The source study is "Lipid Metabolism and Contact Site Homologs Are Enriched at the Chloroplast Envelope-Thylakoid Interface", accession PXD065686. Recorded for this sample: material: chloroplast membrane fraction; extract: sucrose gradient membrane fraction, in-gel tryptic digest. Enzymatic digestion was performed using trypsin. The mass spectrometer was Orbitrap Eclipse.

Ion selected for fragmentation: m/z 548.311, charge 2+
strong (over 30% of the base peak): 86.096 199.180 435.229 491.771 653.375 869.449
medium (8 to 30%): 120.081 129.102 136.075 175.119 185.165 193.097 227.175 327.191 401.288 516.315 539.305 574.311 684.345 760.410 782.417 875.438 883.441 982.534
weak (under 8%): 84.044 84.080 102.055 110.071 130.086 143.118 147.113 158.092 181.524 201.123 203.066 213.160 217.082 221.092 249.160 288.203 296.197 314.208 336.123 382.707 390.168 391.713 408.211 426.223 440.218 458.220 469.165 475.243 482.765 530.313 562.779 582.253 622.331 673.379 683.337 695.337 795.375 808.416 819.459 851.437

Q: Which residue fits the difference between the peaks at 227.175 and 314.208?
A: With a residue mass of 87.032, serine (S) matches the gap of 87.033.

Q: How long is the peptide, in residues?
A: 9 amino acid residues.

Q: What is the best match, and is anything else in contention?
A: LLSEHDLLR
Estimated confidence: almost certain, 99%

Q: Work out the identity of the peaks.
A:
175.119 → y1
288.203 → y2
401.288 → y3
516.315 → y4
653.375 → y5
327.191 → y5^2
782.417 → y6
391.713 → y6^2
869.449 → y7
435.229 → y7^2
982.534 → y8
491.771 → y8^2
227.175 → b2
314.208 → b3
695.337 → b6
808.416 → b7
158.092 → y1-17
382.707 → y6-18^2
851.437 → y7-18
426.223 → y7-18^2
482.765 → y8-18^2
296.197 → b3-18
199.180 → a2
539.305 → prec-18^2
201.123 → internal-LS
217.082 → internal-SE
84.044 → immonium E-18
86.096 → immonium L/I
102.055 → immonium E
110.071 → immonium H

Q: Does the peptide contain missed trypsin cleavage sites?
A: Missed cleavages: none.

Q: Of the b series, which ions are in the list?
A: b2, b3, b6 and b7.

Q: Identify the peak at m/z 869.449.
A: m/z 869.449 corresponds to y7, i.e. the last 7 residues (SEHDLLR), charge 1+.

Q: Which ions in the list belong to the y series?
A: y1, y2, y3, y4, y5, y6, y7 and y8.